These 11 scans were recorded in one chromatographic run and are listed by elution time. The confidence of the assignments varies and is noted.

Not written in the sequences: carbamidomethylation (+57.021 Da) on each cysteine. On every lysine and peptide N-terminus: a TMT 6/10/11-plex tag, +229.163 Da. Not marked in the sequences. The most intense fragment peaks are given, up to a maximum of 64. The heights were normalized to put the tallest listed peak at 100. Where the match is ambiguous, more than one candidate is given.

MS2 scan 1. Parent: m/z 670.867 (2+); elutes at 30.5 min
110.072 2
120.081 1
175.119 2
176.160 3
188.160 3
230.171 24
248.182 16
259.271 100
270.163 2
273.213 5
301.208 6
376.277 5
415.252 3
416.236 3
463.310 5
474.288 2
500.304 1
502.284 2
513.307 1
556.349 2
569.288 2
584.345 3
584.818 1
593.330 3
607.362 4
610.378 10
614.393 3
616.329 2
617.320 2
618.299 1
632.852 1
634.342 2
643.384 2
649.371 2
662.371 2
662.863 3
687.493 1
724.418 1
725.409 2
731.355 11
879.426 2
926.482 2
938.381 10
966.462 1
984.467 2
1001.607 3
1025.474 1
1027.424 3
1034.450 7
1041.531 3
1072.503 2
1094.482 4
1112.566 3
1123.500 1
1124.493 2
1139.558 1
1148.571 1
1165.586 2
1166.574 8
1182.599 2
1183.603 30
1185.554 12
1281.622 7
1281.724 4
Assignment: ANSNN(deam)FSK
Reliability: 85%
Also possible: ANSN(deam)NFSK (confidence 10%)
Share of listed intensity explained: 22%
Measured neutral mass: 1339.719 Da
Fragment annotation, assuming the first:
376.277  y1
463.310  y2
610.378  y3
725.409  y4
926.482  y6
301.208  b1
415.252  b2
502.284  b3
616.329  b4
731.355  b5
273.213  a1
474.288  a3
120.081  F immonium
230.171  intact tag

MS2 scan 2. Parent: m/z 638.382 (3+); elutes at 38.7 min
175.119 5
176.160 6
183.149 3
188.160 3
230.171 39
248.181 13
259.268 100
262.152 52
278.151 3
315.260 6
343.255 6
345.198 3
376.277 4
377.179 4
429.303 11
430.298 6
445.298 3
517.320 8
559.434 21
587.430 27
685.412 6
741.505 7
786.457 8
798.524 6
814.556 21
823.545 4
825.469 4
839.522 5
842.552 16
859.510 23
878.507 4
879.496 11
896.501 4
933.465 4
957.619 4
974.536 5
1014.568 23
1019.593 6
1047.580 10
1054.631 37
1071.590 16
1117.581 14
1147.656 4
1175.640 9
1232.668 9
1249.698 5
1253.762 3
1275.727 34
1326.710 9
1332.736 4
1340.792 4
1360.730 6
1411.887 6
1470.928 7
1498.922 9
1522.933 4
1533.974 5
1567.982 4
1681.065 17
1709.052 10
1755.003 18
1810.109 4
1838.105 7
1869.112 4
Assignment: KPGTPN(deam)KSPIEG
Reliability: 99%
Also possible: nothing close
Share of listed intensity explained: 38%
Measured neutral mass: 1912.124 Da
Fragment annotation:
859.510  y6
974.536  y7
1071.590  y8
1326.710  y11
587.430  b1
741.505  b3
842.552  b4
1054.631  b6
1411.887  b7
1498.922  b8
1709.052  b10
1838.105  b11
559.434  a1
814.556  a4
1470.928  a8
1681.065  a10
1810.109  a11
825.469  internal PGTPN(deam)K
230.171  intact tag

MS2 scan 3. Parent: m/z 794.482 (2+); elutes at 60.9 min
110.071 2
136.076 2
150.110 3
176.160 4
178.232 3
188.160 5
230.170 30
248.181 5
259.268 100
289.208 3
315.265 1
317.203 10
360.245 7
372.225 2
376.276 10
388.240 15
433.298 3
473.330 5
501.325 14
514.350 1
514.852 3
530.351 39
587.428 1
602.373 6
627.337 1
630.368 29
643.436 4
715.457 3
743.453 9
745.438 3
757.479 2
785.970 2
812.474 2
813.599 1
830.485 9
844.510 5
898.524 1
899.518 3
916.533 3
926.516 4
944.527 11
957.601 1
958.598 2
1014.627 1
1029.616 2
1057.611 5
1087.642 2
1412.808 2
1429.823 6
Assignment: SALEISNLPGK selected as M+1
Reliability: 99%
Also possible: nothing close
Share of listed intensity explained: 60%
Measured neutral mass: 1586.949 Da (M+1 peak)
Fragment annotation:
376.276  y1
433.298  y2
530.351  y3
643.436  y4
757.479  y5
844.510  y6
957.601  y7
317.203  b1
388.240  b2
501.325  b3
630.368  b4
743.453  b5
830.485  b6
944.527  b7
1057.611  b8
812.474  b6-H2O
926.516  b7-H2O
289.208  a1
360.245  a2
473.330  a3
602.373  a4
715.457  a5
916.533  a7
1029.616  a8
230.170  intact tag
958.598  y7 iso1

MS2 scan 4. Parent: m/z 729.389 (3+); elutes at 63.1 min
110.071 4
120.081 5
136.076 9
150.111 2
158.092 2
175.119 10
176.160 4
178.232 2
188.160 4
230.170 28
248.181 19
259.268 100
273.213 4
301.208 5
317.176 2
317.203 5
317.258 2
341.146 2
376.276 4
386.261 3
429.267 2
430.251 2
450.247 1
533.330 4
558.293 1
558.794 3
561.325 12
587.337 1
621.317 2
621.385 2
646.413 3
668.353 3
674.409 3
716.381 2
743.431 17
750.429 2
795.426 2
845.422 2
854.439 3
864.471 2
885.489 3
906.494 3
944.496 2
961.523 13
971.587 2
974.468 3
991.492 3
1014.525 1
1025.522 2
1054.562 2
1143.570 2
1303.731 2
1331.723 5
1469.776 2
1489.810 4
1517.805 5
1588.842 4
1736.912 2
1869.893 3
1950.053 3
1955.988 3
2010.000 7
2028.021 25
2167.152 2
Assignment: AQGTEEEKWAFFQR selected as M+1
Reliability: 99%
Also possible: nothing close
Share of listed intensity explained: 24%
Measured neutral mass: 2185.145 Da (M+1 peak)
Fragment annotation:
175.119  y1
450.247  y3
668.353  y5
854.439  y6
1469.776  y9
301.208  b1
429.267  b2
587.337  b4
716.381  b5
845.422  b6
974.468  b7
1331.723  b8
1517.805  b9
1588.842  b10
158.092  y1-NH3
273.213  a1
1303.731  a8
1489.810  a9
120.081  F immonium
230.170  intact tag

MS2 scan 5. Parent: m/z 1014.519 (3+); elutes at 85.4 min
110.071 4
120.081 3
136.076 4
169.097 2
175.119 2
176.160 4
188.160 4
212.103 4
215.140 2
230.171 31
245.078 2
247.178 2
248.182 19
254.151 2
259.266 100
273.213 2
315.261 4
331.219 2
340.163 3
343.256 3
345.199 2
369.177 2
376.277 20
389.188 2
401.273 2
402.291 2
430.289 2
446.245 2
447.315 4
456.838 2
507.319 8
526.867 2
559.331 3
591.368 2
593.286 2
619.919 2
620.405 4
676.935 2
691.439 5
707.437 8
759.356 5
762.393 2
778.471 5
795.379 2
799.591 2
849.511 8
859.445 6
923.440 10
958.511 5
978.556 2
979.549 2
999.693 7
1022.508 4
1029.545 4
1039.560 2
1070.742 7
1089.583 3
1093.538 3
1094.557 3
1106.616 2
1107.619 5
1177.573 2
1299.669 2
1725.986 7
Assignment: DTM(ox)TTQVATVSPN(deam)Q(deam)TIQEAASLMK
Reliability: 50%
Also possible: DTM(ox)TTQVATVSPN(deam)QTIQEAASLMK selected as M+1 (confidence 30%); DTM(ox)TTQVATVSPNQ(deam)TIQEAASLMK selected as M+1 (confidence 10%)
Measured neutral mass: 3040.535 Da
Fragment annotation, assuming the first:
376.277  y1
507.319  y2
620.405  y3
707.437  y4
778.471  y5
849.511  y6
978.556  y7
1106.616  y8
345.199  b1
446.245  b2
593.286  b3
795.379  b5
923.440  b6
1022.508  b7
1093.538  b8
1089.583  y8-NH3
859.445  b6-CH4SO
958.511  b7-CH4SO
1029.545  b8-CH4SO
1177.573  b9-NH3
230.171  intact tag

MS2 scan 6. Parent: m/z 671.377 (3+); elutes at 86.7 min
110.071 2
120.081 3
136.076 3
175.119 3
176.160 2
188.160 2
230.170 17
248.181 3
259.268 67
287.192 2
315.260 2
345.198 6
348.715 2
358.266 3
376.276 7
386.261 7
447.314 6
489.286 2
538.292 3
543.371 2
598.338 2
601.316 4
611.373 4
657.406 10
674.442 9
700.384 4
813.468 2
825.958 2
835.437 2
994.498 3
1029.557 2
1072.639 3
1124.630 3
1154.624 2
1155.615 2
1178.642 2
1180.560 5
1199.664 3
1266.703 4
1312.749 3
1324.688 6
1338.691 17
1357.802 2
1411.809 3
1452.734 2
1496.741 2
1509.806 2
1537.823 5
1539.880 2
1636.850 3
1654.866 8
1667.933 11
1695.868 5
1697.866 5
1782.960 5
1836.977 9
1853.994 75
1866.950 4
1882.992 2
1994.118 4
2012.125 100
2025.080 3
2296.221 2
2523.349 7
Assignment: DQQVLGLFADGGLAK + a sodium ion in place of a proton (+21.982 Da) (site open)
Reliability: 90%
Also possible: nothing close
Measured neutral mass: 2011.109 Da
Fragment annotation:
376.276  y1
447.314  y2
674.442  y5
1029.557  y8
1199.664  y10
1312.749  y11
1411.809  y12
1539.880  y13
1667.933  y14
345.198  b1
601.316  b3
700.384  b4
813.468  b5
1338.691  b10
1452.734  b12
1636.850  b14
358.266  y1-H2O
543.371  y3-NH3
1124.630  y9-H2O
825.958  y14-NH3++
2012.125  precursor
120.081  F immonium
230.170  intact tag

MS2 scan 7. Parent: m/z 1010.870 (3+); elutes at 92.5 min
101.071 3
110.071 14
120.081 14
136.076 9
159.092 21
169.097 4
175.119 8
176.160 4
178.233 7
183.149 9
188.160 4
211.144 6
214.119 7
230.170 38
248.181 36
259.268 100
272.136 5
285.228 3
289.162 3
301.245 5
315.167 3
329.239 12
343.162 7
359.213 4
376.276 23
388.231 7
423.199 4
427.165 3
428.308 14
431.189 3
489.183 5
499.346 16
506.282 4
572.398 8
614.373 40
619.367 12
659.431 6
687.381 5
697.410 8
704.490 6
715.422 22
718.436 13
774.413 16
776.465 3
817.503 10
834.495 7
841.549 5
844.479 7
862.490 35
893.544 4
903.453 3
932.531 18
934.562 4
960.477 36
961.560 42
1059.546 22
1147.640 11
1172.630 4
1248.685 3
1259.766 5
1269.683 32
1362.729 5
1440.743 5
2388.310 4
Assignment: VVAN(deam)TFVWTGGVQGNPLVGESGLEVNR selected as M+1
Reliability: 90%
Also possible: nothing close
Share of listed intensity explained: 60%
Measured neutral mass: 3029.588 Da (M+1 peak)
Fragment annotation:
175.119  y1
289.162  y2
388.231  y3
687.381  y6
774.413  y7
903.453  y8
960.477  y9
1059.546  y10
1172.630  y11
1269.683  y12
1440.743  y14
329.239  b1
428.308  b2
499.346  b3
614.373  b4
715.422  b5
862.490  b6
961.560  b7
1147.640  b8
1248.685  b9
1362.729  b11
272.136  y2-NH3
697.410  b5-H2O
844.479  b6-H2O
301.245  a1
834.495  a6
183.149  internal PL-CO
211.144  internal PL
214.119  internal VN
315.167  internal TGGV
343.162  internal EVN
101.071  Q immonium
120.081  F immonium
159.092  W immonium
230.170  intact tag

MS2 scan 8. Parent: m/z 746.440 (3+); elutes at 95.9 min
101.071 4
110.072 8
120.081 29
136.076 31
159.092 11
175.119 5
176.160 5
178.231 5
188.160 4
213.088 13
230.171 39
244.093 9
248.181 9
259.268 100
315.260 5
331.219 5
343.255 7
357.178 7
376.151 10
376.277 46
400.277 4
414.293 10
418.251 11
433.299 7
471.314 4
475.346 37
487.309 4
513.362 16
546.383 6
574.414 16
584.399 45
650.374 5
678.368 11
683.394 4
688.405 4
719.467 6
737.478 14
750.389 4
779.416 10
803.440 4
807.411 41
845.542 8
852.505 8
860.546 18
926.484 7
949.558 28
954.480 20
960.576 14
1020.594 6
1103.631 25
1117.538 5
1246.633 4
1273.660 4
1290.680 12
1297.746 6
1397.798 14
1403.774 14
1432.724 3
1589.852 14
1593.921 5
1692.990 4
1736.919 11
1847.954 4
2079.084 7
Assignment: IAVAYIQDIAPDYVVK selected as M+1
Reliability: 99%
Also possible: nothing close
Share of listed intensity explained: 44%
Measured neutral mass: 2236.298 Da (M+1 peak)
Fragment annotation:
376.277  y1
475.346  y2
574.414  y3
737.478  y4
852.505  y5
949.558  y6
1020.594  y7
343.255  b1
414.293  b2
513.362  b3
584.399  b4
860.546  b6
1103.631  b8
719.467  y4-H2O
315.260  a1
357.178  internal IQD
376.151  internal PDY
101.071  Q immonium
136.076  Y immonium
230.171  intact tag

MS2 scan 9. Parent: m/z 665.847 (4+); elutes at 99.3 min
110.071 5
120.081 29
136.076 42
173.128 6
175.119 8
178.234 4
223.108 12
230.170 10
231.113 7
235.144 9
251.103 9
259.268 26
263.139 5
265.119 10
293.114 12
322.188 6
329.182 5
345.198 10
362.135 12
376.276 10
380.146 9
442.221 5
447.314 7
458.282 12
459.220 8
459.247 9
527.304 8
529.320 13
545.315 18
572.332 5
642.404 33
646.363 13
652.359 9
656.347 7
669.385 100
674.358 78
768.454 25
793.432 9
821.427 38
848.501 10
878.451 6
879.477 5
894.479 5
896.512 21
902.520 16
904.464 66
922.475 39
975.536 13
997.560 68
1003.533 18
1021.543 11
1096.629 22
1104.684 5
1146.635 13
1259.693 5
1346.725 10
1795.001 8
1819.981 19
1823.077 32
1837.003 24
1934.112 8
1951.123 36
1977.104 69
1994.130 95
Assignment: DISEFTVYESYVTQVPLHFR selected as M+1
Reliability: 99%
Also possible: nothing close
Share of listed intensity explained: 63%
Measured neutral mass: 2659.359 Da (M+1 peak)
Fragment annotation:
175.119  y1
322.188  y2
459.247  y3
572.332  y4
669.385  y5
768.454  y6
896.512  y7
997.560  y8
1096.629  y9
1259.693  y10
1346.725  y11
345.198  b1
458.282  b2
545.315  b3
674.358  b4
821.427  b5
922.475  b6
1021.543  b7
442.221  y3-NH3
652.359  y5-NH3
527.304  b3-H2O
656.347  b4-H2O
904.464  b6-H2O
1003.533  b7-H2O
646.363  a4
793.432  a5
894.479  a6
223.108  internal SY-CO
235.144  internal VY-CO
251.103  internal SY
263.139  internal VY
265.119  internal YE-CO
293.114  internal YE
329.182  internal VTQ
362.135  internal YES-H2O
380.146  internal YES
110.071  H immonium
120.081  F immonium
136.076  Y immonium
230.170  intact tag

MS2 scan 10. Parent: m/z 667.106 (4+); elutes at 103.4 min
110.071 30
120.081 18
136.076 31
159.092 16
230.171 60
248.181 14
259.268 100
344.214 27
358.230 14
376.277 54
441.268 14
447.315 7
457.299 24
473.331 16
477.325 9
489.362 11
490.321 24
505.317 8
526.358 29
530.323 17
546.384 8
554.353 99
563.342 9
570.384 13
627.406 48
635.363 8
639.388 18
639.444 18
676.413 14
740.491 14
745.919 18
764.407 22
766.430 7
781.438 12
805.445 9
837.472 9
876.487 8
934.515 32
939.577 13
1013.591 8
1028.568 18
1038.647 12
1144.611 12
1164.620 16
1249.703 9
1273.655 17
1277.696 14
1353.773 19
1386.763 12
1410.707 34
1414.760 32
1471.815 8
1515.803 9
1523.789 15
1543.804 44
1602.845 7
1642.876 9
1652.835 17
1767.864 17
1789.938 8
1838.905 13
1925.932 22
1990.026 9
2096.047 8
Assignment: QVLGLSADELHEVFAEWNK + a sodium ion in place of a proton (+21.982 Da) (site open)
Reliability: 90%
Also possible: nothing close
Measured neutral mass: 2664.395 Da
Fragment annotation:
376.277  y1
490.321  y2
805.445  y4
876.487  y5
1273.655  y8
1410.707  y9
1523.789  y10
1652.835  y11
1767.864  y12
1838.905  y13
1925.932  y14
2096.047  y16
358.230  b1
457.299  b2
570.384  b3
627.406  b4
740.491  b5
1013.591  b8
1543.804  b12
1642.876  b13
1789.938  b14
1990.026  b16
1515.803  a12
110.071  H immonium
120.081  F immonium
159.092  W immonium
230.171  intact tag

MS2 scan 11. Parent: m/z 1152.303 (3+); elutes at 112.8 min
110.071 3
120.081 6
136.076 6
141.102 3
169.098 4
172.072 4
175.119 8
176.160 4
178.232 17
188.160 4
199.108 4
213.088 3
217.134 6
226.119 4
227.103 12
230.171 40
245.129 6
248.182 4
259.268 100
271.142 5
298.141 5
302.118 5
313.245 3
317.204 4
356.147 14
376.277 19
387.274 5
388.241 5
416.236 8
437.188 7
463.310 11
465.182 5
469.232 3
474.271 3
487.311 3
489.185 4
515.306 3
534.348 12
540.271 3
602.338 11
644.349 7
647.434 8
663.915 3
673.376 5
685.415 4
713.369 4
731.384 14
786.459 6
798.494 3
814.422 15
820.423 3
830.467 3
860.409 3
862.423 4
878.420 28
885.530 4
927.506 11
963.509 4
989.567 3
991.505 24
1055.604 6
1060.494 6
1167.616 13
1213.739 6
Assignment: SAVDAIVSEQLAYFLEENRDTATLLVK selected as M+1
Reliability: 85%
Also possible: nothing close
Share of listed intensity explained: 19%
Measured neutral mass: 3453.887 Da (M+1 peak)
Fragment annotation:
376.277  y1
317.204  b1
388.241  b2
487.311  b3
602.338  b4
673.376  b5
786.459  b6
885.530  b7
120.081  F immonium
136.076  Y immonium
230.171  intact tag

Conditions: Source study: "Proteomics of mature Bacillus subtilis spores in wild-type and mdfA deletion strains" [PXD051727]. Derived from Bacillus subtilis PY79. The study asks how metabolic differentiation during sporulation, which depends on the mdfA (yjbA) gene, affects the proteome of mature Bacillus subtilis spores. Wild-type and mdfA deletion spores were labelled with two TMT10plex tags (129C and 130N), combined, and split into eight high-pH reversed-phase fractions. Sample details: strain: PY79; material: mature spores; extract: high pH reversed-phase peptide fraction; fraction: 5. Proteolysis: trypsin. Acquisition was done on Orbitrap Fusion.